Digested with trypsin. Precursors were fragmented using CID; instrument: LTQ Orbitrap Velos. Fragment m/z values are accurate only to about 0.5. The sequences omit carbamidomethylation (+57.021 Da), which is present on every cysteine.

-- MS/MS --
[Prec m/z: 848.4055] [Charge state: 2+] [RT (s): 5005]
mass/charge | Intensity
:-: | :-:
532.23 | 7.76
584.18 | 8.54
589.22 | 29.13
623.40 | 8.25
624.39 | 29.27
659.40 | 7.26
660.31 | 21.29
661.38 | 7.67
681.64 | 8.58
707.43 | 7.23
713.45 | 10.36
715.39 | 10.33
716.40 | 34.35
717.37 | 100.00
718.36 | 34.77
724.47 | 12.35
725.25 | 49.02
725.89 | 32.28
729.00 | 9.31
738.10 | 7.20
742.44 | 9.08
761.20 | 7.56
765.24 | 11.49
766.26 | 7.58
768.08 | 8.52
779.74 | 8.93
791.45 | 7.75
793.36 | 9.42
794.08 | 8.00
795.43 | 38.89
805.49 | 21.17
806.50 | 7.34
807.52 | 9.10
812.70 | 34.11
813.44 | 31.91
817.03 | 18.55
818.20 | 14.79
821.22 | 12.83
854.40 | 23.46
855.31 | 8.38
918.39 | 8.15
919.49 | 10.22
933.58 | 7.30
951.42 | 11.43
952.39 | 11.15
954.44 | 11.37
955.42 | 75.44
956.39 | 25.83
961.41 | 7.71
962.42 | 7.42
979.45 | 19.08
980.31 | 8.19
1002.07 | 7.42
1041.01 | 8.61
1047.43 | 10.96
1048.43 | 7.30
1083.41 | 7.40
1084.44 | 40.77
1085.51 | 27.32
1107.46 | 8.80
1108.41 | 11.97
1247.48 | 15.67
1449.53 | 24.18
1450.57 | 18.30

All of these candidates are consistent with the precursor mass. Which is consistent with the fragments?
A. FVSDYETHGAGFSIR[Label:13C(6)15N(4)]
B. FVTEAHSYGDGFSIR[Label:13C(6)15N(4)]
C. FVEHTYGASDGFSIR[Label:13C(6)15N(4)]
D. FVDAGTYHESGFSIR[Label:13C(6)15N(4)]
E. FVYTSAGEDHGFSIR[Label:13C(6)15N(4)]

Answer: A, FVSDYETHGAGFSIR[Label:13C(6)15N(4)]. Ion matches (b and y): 14 for A, 6 for B, 7 for C, 6 for D and 7 for E.

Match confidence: 0.99
What each peak is: 532.23 [y4], 589.22 [y5], 660.31 [y6], 717.37 [y7], 854.40 [y8], 955.42 [y9], 1084.44 [y10], 1247.48 [y11], 624.39 [y11^2], 1449.53 [y13], 725.25 [y13^2], 979.45 [b8], 1107.46 [b10], 716.40 [y13-H2O^2], 961.41 [b8-H2O], 584.18 [a5], 661.38 [y6+i], 718.36 [y7+i], 855.31 [y8+i], 956.39 [y9+i], 980.31 [b8+i], 1085.51 [y10+i], 1450.57 [y13+i]